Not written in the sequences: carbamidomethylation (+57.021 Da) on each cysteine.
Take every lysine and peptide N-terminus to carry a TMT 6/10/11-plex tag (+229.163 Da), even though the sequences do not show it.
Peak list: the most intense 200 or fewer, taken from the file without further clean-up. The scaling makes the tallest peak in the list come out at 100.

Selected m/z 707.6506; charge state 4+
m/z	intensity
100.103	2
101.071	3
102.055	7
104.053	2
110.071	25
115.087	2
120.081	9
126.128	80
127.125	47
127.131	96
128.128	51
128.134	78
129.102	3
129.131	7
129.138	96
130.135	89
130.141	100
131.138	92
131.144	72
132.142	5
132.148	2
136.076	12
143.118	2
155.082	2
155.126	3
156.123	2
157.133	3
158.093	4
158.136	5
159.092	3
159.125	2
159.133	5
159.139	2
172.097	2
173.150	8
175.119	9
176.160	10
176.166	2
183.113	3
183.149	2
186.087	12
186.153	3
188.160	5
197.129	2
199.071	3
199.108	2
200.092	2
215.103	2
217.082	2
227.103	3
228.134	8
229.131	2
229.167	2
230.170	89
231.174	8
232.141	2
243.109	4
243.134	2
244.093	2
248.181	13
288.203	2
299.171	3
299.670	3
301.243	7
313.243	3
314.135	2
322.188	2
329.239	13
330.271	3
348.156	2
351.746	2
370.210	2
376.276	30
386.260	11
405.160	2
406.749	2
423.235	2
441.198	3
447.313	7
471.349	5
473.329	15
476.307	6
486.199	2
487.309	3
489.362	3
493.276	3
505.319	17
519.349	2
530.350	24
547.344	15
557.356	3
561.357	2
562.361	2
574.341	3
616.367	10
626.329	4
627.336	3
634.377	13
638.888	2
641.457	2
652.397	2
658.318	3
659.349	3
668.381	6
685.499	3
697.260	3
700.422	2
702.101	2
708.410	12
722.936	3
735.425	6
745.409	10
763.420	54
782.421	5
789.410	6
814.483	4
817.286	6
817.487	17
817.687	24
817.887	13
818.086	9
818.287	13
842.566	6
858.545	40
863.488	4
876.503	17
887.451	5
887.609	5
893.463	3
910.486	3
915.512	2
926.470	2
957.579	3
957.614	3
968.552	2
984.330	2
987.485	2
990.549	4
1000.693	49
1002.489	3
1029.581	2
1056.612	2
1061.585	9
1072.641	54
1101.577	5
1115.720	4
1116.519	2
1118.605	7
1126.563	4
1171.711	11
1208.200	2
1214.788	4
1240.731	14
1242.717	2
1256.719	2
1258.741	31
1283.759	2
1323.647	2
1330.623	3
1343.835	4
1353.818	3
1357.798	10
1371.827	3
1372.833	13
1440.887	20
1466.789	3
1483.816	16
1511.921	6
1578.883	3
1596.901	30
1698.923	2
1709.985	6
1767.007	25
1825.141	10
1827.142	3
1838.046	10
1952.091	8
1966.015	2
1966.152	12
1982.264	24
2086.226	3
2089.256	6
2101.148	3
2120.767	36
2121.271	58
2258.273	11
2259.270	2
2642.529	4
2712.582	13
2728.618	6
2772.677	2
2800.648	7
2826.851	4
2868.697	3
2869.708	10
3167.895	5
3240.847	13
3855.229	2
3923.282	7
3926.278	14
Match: VFASELNAGIIKTDQNYEK
Confidence: 0.99
Not ruled out: -
Elemental formula: C119[13C]12H210N27[15N]3O38
Monoisotopic mass: 2826.5736 Da
Share of listed intensity explained: 57%
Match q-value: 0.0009
Source protein: Leucine--tRNA ligase, cytoplasmic (LARS1, Q9P2J5)
Neutral mass: 2826.573 Da
Order taken from the database: T13-D14
Annotation:
y1 376.276
y2 505.319
y3 668.381
y4 782.421
y5 910.486
y7 1126.563
y8 1483.816
y9 1596.901
y10 1709.985
y11 1767.007
y12 1838.046
y13 1952.091
b1 329.239
b2 476.307
b3 547.344
b4 634.377
b5 763.420
b6 876.503
b7 990.549
b8 1061.585
b9 1118.605
y2-H2O 487.309
y5-NH3 893.463
y8-NH3 1466.789
y9-H2O 1578.883
b4-H2O 616.367
b5-H2O 745.409
b9-NH3 1101.577
a1 301.243
a3 519.349
a5 735.425
internal-NAG 243.109
internal-LNA 299.171
internal-KTD 574.341
internal-GIIK 641.457
Imm-Q 101.071
Imm-E 102.055
Imm-F 120.081
Imm-Y 136.076
cleaved tag 230.170
tag reporter 126.128
tag reporter 127.125
tag reporter 127.131
tag reporter 128.128
tag reporter 128.134
tag reporter 129.131
tag reporter 129.138
tag reporter 130.135
tag reporter 130.141
tag reporter 131.138
tag reporter 131.144
tag reporter 13C 132.142
tag reporter 13C 132.148
cleaved tag 13C 231.174

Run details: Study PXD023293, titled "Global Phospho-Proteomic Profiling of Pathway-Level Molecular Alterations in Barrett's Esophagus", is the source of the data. Organism of origin: Homo sapiens. Recorded for this sample: material: esophageal biopsy; multiplexed: Barrett's esophagus, paired adjacent normal and non-Barrett's control biopsies. The protease used was trypsin. MS/MS acquired on Q Exactive HF-X. Where isotope peaks gave a fragment's charge, it was converted to its singly charged m/z.